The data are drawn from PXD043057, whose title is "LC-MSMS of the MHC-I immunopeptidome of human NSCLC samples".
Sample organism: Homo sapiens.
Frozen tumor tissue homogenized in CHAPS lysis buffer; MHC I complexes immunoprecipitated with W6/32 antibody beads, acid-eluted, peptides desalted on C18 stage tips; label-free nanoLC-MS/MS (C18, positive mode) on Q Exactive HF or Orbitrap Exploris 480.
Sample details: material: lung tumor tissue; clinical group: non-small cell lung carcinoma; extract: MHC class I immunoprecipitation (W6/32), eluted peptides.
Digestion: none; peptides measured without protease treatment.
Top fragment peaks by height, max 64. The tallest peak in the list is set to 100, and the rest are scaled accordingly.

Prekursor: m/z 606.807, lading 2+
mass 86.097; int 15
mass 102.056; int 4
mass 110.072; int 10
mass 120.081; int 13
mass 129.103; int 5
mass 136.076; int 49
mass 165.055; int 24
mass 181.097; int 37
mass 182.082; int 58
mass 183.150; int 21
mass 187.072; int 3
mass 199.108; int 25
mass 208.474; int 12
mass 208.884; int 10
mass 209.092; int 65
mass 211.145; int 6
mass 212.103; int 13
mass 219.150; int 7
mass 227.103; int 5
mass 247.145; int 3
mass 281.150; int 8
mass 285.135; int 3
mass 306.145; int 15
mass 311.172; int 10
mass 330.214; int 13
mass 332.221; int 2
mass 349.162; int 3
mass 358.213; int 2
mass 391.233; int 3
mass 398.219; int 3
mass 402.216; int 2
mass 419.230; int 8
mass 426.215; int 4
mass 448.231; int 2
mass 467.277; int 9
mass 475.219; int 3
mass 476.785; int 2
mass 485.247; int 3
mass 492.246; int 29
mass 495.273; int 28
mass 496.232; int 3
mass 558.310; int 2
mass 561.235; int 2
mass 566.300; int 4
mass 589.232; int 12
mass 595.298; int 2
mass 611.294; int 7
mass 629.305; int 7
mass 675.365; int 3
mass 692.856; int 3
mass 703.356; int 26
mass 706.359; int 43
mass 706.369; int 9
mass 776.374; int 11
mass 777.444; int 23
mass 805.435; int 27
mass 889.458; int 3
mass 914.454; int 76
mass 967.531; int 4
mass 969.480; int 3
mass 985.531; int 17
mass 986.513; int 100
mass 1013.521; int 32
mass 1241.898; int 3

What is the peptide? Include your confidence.
EPPLFHPNVY - 99%

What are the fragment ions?
y(8) = 986.513, b(8)-H2O = 914.454, b(2)-H2O = 209.092, y(1) = 182.082, imm. Y = 136.076, b(9)-H2O = 1013.521, y(4) = 492.246, int(PLFH) = 495.273, b(6)-H2O = 703.356, a(2) = 199.108, int(PL-CO) = 183.150, b(3)-H2O = 306.145, imm. L/I = 86.097, imm. F = 120.081, int(PN) = 212.103, y(6) = 776.374, int(PNV) = 311.172, imm. H = 110.072, int(PLFHPN) = 706.369, b(4)-H2O = 419.230, y(2) = 281.150, y(5) = 629.305, int(PL) = 211.145, b(2) = 227.103, b(5)-H2O = 566.300, a(1) = 102.056, y(8)-NH3 2+ = 485.247, y(7) = 889.458, int(FHPN) = 496.232, int(LFH) = 398.219, y(8)-NH3 = 969.480, y(4)-NH3 = 475.219, int(HPN) = 349.162, int(FH) = 285.135, int(PLF) = 358.213, int(HPNV) = 448.231

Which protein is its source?
SUMO-conjugating enzyme UBC9 (UBE2I, P63279), residues 78 to 87.

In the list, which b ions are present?
b2.

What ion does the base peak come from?
At m/z 986.513 the ion is y(8), which denotes the last 8 residues (PLFHPNVY), charge 1+.